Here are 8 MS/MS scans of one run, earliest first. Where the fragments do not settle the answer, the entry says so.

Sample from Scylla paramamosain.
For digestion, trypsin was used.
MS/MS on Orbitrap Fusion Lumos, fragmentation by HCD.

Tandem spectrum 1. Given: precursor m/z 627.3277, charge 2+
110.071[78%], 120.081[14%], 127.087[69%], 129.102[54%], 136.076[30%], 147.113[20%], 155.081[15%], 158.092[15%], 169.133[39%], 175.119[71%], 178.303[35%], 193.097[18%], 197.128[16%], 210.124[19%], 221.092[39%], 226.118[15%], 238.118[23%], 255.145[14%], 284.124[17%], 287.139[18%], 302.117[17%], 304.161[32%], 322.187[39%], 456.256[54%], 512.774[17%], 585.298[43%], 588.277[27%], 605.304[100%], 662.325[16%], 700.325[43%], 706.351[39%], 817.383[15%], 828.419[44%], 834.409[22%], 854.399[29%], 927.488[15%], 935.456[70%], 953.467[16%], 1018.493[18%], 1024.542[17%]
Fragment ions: none
Matches: none found

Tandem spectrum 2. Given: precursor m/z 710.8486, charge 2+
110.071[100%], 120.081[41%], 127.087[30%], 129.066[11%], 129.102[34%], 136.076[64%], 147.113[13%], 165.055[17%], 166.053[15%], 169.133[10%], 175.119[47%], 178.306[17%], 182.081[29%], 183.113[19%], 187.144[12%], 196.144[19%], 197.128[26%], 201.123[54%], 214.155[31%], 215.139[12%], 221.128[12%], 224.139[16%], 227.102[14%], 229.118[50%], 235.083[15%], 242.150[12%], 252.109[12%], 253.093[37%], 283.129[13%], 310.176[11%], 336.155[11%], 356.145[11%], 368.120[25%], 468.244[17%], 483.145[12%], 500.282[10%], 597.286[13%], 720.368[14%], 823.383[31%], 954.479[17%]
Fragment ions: 147.113 y1 | 310.176 y2 | 468.244 y4 | 597.286 y5 | 823.383 y7 | 242.150 b2 | 129.102 y1-18 | 224.139 b2-18 | 214.155 a2 | 356.145 internal EPE | 136.076 imm Y
Matches: {"QLINEPEEGTYK": "85%"}
Modified residues: none
Theoretical neutral mass: 1419.6882 Da
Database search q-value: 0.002
Order not fixed by the main ion series: Q1-L2, I3-E5, P6-E7, G9-T10

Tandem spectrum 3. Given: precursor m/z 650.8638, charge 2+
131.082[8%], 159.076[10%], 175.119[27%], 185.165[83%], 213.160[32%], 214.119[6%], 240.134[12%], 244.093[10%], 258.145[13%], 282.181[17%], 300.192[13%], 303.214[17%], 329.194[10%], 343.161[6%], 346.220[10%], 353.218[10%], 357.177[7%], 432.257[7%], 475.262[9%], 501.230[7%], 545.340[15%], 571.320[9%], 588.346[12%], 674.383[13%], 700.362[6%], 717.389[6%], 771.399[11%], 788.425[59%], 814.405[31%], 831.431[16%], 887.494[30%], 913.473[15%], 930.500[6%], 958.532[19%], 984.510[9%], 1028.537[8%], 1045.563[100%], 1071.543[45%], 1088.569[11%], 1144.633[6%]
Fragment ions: 175.119 y1 | 346.220 y2 | 475.262 y3 | 588.346 y4 | 717.389 y5 | 831.431 y6 | 930.500 y7 | 1088.569 y9 | 213.160 b2 | 300.192 b3 | 329.194 y2-17 | 571.320 y4-17 | 700.362 y5-17 | 814.405 y6-17 | 913.473 y7-17 | 984.510 y8-17 | 1071.543 y9-17 | 282.181 b3-18 | 353.218 b4-18 | 185.165 a2 | 131.082 internal SA-28 | 159.076 internal SA | 214.119 internal VN | 240.134 internal VSA-18 | 244.093 internal NE | 258.145 internal VSA | 343.161 internal VNE | 357.177 internal NEI
Matches: {"LVSAVNEIEK[Carbamyl]R": "85%"}
Modified residues: carbamylation on K10
Theoretical neutral mass: 1299.7147 Da
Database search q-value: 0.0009
Order not fixed by the main ion series: L1-V2

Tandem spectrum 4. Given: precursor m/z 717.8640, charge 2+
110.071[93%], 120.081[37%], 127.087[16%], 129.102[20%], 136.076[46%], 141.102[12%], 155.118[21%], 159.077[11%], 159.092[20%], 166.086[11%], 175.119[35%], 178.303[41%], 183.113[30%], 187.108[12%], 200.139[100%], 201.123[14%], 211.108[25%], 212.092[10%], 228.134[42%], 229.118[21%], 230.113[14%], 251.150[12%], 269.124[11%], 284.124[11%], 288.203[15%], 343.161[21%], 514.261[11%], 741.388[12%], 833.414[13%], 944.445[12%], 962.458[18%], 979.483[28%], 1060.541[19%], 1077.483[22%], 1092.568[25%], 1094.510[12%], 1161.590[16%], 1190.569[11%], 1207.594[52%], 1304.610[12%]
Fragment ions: 979.483 y8 | 1092.568 y9 | 1207.594 y10 | 228.134 b2 | 343.161 b3 | 741.388 b6 | 229.118 y2-17 | 833.414 y7-17 | 962.458 y8-17 | 1190.569 y10-17 | 211.108 b2-17 | 200.139 a2 | 514.261 internal DIER | 136.076 imm Y
Matches: {"NLDIERPSYTNL": "90%"}
Modified residues: none
Theoretical neutral mass: 1433.7151 Da
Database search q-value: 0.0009
Order not fixed by the main ion series: N1-L2, E5-R6, P7-L12

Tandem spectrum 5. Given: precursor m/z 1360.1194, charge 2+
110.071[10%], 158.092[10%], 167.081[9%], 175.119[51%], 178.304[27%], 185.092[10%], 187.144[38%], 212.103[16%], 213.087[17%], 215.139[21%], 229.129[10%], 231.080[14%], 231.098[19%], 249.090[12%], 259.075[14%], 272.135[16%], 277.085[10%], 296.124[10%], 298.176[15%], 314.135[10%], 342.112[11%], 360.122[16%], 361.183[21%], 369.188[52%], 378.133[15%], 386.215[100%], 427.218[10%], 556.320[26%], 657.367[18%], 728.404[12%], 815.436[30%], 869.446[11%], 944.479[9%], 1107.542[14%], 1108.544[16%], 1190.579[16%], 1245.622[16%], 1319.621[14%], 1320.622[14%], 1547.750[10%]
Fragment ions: 175.119 y1 | 386.215 y3 | 556.320 y5 | 657.367 y6 | 728.404 y7 | 815.436 y8 | 944.479 y9 | 1107.542 y10 | 215.139 b2 | 158.092 y1-17 | 272.135 y2-17 | 369.188 y3-17 | 298.176 b3-18 | 427.218 b4-18 | 187.144 a2 | 212.103 internal PN | 213.087 internal TE-18 | 231.080 internal M[Oxidation]T-18 | 231.098 internal TE | 249.090 internal M[Oxidation]T | 259.075 internal EM[Oxidation]-18 | 277.085 internal EM[Oxidation] | 360.122 internal TEM[Oxidation]-18 | 378.133 internal TEM[Oxidation] | 1108.544 y10+i
Matches: {"TLTEM[Oxidation]TEATQN[Deamidated]LEMYESATGIPNR at M+2": "70%", "TLTEM[Oxidation]TEATQ[Deamidated]NLEMYESATGIPNR at M+2": "20%"}

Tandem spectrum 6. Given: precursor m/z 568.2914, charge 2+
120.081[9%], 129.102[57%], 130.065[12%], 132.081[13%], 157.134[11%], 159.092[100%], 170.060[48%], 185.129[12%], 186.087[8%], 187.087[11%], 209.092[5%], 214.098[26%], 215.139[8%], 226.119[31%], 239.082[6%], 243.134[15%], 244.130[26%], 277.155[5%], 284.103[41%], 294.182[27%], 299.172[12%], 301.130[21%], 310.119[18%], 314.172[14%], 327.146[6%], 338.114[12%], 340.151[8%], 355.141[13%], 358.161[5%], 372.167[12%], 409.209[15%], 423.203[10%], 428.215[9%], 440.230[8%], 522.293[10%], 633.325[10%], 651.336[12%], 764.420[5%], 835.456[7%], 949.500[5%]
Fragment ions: 294.182 y2 | 409.209 y3 | 522.293 y4 | 651.336 y5 | 764.420 y6 | 835.456 y7 | 949.500 y8 | 301.130 b2 | 372.167 b3 | 277.155 y2-17 | 633.325 y5-18 | 284.103 b2-17 | 355.141 b3-17 | 157.134 internal AI-28 | 185.129 internal AI | 186.087 internal NA | 215.139 internal IE-28 | 243.134 internal IE | 244.130 internal DK | 299.172 internal NAI | 314.172 internal AIE | 340.151 internal ELD-18 | 358.161 internal ELD | 428.215 internal NAIE | 120.081 imm F | 159.092 imm W
Matches: {"WNAIELDKF": "99%"}
Modified residues: none
Theoretical neutral mass: 1134.5710 Da
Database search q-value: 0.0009
Order not fixed by the main ion series: K8-F9

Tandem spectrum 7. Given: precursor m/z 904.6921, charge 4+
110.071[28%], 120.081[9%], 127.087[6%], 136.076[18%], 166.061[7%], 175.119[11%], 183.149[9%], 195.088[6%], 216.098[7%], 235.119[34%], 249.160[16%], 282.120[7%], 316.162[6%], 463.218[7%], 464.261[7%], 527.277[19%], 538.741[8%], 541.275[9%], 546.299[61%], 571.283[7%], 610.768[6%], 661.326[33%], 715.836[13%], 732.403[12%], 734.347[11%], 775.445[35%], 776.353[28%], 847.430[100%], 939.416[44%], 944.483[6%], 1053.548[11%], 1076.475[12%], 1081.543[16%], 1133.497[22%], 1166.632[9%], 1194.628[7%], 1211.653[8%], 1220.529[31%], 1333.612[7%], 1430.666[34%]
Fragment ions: none
Matches: unassigned

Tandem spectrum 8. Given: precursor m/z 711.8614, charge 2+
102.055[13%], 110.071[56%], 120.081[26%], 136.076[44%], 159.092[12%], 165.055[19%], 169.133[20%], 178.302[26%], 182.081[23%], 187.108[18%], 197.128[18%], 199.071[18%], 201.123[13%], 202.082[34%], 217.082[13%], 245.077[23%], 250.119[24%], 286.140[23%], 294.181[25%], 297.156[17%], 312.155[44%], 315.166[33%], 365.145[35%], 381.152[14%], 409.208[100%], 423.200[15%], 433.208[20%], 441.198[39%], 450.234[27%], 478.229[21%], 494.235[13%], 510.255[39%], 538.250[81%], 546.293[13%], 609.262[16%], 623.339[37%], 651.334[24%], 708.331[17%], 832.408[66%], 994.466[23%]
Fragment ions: 182.081 y1 | 832.408 y7 | 201.123 b2 | 315.166 b3 | 478.229 b4 | 297.156 b3-18 | 450.234 a4 | 102.055 imm E | 136.076 imm Y
Matches: {"LSNYLPPVDELY": "80%"}